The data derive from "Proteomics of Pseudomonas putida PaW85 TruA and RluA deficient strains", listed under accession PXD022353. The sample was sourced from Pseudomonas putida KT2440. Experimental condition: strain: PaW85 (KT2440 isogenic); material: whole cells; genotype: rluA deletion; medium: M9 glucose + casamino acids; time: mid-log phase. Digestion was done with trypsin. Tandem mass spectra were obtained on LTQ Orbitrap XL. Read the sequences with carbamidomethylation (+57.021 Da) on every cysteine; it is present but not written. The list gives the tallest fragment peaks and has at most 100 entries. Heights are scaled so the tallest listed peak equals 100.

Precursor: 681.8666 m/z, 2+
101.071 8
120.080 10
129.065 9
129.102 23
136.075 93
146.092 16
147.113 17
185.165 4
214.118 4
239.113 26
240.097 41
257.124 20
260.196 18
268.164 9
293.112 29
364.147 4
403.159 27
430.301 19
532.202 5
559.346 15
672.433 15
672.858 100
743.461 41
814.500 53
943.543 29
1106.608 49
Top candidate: QQYEAALEGLLK (confidence 99%)
Modifications: none
Calculated mass: 1361.7191 Da
Mass error: -0.3 ppm
Explained intensity: 92%
Cleavages seen: 9 of 11
From protein: Thioredoxin (trx, Q88QI2)
Neutral mass: 1361.719 Da
Order not fixed by the main ion series: G9-L10
Marked peaks:
* 672.858 = precursor-H2O^2
* 136.075 = imm(Y)
* 814.500 = y8
* 1106.608 = y10
* 240.097 = b2-NH3
* 743.461 = y7
* 293.112 = internal-YE
* 943.543 = y9
* 403.159 = b3-NH3
* 239.113 = b2-H2O
* 129.102 = y1-H2O
* 257.124 = b2
* 430.301 = y4
* 260.196 = y2
* 147.113 = y1
* 672.433 = y6
* 559.346 = y5
* 101.071 = a1
* 532.202 = b4-NH3
* 364.147 = internal-YEA